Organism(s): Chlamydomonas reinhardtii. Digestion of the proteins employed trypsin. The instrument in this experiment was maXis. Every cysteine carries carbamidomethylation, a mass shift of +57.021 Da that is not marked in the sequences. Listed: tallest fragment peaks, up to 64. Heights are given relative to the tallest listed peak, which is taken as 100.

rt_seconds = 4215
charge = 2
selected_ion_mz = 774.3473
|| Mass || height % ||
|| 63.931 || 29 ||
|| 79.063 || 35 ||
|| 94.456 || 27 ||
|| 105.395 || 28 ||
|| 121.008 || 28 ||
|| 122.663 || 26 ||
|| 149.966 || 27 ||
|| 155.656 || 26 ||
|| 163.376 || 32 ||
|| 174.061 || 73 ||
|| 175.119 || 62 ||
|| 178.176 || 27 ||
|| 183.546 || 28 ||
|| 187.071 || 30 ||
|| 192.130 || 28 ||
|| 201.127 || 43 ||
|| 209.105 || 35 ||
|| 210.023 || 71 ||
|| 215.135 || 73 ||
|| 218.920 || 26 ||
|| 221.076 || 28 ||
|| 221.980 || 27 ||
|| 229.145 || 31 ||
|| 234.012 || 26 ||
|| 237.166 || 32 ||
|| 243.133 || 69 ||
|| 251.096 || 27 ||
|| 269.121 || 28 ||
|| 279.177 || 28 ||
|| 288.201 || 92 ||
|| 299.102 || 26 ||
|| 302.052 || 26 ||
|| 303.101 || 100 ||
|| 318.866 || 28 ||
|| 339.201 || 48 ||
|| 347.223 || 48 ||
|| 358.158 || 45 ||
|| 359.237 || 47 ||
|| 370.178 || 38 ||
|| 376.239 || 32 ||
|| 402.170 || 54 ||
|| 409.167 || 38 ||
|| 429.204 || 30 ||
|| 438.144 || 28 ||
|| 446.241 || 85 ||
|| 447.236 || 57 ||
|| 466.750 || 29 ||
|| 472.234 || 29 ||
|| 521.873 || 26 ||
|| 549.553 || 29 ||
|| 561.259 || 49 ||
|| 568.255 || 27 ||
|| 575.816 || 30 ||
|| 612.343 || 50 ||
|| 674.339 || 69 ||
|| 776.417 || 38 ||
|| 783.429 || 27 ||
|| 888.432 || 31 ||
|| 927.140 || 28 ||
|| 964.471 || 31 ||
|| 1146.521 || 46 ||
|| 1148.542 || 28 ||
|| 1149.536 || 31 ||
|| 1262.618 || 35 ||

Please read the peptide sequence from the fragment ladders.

Since the precursor at m/z 774.3473 has charge 2+, its neutral mass is 1546.680 Da.

Series: y; read from: C-terminus; start: water plus a proton (19.018):
y1 175.119: +156.101 = R
y? 446.241: +271.122 = perhaps D + R (order unknown)
y? 561.259: +115.018 = D
y? 674.339: +113.080 = L/I
y? 888.432: +214.093 = perhaps D + V (order unknown)
y? 1146.521: +258.089 = maybe E + E
Remaining mass between the last y ion and MH+: 401.17 = an unread stretch

b series, read from the N-terminus, starting from a proton (1.007):
b1 174.061: +173.054 = M with the terminal +42.01
b2 303.101: +129.040 = E
b3 402.170: +99.069 = V

Together the steps give (+42.01)-MEV[258.089 Da][214.093 Da]LD[271.122 Da]R, with each open stretch written as its mass. I and L are not distinguished.

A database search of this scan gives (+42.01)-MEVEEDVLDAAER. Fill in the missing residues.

EE weighs 258.085, for the gap of 258.089.
DV weighs 214.095, for the gap of 214.093.
AAE weighs 271.117, for the gap of 271.122.
Calculated mass 1546.682 Da; observed 1546.680 Da.

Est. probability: 99%
Marked peaks: 175.119: y1+ | 446.241: y4+ | 561.259: y5+ | 674.339: y6+ | 888.432: y8+ | 1146.521: y10+ | 174.061: b1+ | 303.101: b2+ | 402.170: b3+ | 429.204: y4-NH3+ | 358.158: internal EVE